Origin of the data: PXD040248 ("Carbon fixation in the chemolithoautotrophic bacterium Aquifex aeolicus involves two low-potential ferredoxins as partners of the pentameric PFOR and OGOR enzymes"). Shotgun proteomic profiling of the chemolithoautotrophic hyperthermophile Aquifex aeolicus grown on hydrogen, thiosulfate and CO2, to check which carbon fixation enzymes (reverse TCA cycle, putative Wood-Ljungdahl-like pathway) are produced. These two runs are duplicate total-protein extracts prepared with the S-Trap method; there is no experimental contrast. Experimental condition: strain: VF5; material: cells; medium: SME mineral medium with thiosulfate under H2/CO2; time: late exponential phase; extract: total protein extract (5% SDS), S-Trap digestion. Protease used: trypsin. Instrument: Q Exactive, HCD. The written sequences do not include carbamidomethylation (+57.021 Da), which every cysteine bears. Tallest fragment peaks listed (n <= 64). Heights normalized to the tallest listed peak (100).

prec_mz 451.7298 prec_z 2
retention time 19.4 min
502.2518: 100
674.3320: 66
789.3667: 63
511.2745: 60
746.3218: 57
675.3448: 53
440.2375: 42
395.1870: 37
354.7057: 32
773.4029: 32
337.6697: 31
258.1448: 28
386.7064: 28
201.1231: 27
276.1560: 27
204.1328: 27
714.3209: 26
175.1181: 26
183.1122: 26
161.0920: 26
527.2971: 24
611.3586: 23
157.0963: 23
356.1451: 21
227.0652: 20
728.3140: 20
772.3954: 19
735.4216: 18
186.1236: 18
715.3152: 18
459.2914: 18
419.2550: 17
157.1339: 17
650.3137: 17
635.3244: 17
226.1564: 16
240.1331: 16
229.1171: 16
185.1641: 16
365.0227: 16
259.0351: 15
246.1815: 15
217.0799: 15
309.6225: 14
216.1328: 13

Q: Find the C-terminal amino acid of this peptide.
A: The residue is arginine (R).

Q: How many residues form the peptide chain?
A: Peptide length = 7 residues.

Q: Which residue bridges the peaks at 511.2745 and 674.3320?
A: The interval measures 163.0575 and matches tyrosine (Y), residue mass 163.0633.

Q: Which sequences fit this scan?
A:
* LDYAHQR [very likely, 95%]

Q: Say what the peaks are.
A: 175.1181 [y1], 201.1231 [a2], 229.1171 [b2], 337.6697 [y5^2], 395.1870 [y6^2], 440.2375 [y3], 511.2745 [y4], 674.3320 [y5], 789.3667 [y6]

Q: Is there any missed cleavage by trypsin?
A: No site was missed.

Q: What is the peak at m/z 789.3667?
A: Peak m/z 789.3667 -> y6: the last 6 residues (DYAHQR), charge 1+.